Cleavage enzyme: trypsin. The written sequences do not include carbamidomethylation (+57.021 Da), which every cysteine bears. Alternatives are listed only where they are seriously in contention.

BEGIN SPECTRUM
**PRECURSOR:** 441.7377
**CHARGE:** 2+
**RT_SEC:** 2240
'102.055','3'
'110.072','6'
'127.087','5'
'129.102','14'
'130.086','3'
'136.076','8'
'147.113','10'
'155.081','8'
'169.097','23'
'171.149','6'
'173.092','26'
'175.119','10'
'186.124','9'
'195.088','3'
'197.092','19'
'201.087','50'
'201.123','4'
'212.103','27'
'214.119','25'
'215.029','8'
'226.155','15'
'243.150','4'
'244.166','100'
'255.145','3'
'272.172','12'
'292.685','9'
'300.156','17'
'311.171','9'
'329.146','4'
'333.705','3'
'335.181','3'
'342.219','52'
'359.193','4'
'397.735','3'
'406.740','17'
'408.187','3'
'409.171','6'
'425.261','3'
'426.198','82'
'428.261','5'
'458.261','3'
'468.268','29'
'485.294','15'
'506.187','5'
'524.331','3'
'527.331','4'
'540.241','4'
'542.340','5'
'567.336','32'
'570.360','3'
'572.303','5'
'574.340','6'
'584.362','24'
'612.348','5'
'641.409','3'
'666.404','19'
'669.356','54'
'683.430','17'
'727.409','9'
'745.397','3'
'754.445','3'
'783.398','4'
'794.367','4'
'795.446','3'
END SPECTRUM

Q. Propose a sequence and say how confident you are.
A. VNPNVDPK (high, 99%)

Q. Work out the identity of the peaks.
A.
129.102  y1-H2O
130.086  y1-NH3
147.113  y1
186.124  a2
197.092  b2-NH3
214.119  b2
226.155  y2-H2O
244.166  y2
311.171  b3
329.146  internal NVD
335.181  y6++
359.193  y3
408.187  b4-NH3
426.198  internal PNVD
458.261  y4
572.303  y5
669.356  y6
783.398  y7

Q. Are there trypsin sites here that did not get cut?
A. No site was missed.